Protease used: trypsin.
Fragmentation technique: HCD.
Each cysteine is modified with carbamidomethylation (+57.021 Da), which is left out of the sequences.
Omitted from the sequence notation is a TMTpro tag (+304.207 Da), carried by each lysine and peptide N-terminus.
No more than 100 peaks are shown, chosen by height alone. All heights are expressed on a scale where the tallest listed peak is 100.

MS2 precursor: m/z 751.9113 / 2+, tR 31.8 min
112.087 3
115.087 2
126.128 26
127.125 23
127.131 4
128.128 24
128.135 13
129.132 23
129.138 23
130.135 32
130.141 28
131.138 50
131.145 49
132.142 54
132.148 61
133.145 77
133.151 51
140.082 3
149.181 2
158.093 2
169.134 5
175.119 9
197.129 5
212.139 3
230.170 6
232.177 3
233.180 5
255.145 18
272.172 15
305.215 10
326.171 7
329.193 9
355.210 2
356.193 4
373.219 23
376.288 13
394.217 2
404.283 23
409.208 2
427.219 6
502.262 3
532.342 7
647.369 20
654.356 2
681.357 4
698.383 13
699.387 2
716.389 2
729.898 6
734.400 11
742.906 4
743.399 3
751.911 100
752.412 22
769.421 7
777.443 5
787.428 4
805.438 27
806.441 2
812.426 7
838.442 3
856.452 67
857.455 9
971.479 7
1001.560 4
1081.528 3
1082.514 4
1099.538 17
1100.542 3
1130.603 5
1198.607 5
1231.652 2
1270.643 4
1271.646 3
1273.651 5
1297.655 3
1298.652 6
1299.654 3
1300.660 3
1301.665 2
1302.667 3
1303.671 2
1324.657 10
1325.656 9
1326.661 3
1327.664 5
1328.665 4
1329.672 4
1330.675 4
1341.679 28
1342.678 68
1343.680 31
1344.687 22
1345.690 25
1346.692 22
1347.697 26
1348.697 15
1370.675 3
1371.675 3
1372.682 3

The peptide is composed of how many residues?
Length: 11 residues.

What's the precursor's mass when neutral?
1501.808 Da, the result of (m/z minus 1.00728) times 2.

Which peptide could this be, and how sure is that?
{"VQDSAPVETPR": "very strong, 99%"}

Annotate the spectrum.
751.911 prec++, 133.145 tag reporter, 856.452 y8, 132.148 tag reporter, 132.142 tag reporter, 133.151 tag reporter, 131.138 tag reporter, 131.145 tag reporter, 130.135 tag reporter, 130.141 tag reporter, 805.438 b5, 126.128 tag reporter, 128.128 tag reporter, 404.283 b1, 127.125 tag reporter, 129.132 tag reporter, 129.138 tag reporter, 373.219 y3, 752.412 prec++ 13C, 647.369 b3, 255.145 y2-NH3, 1099.538 y10, 272.172 y2, 128.135 tag reporter, 376.288 a1, 698.383 y6, 734.400 b4, 305.215 intact tag, 857.455 y8 13C, 175.119 y1, 971.479 y9, 769.421 y7, 326.171 int(PVE), 532.342 b2, 427.219 int(PVET), 1130.603 b8, 197.129 int(PV), 777.443 a5, 169.134 int(PV-CO), 127.131 tag reporter, 356.193 y3-NH3, 1001.560 b7, 1082.514 y10-NH3, 787.428 b5-H2O, 681.357 y6-NH3, 742.906 prec-H2O++, 112.087 immonium R-NH3, 838.442 y8-H2O, 502.262 y4, 1100.542 y10 13C, 1081.528 y10-H2O, 806.441 b5 13C, 716.389 b4-H2O, 158.093 y1-NH3, 699.387 y6 13C, 1231.652 b9, 355.210 y3-H2O

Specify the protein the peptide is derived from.
Heme oxygenase 1 (HMOX1, P09601, Homo sapiens), residues 244 to 254.

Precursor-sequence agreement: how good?
The mass error is +1.3 ppm, as the calculated m/z is 751.9103.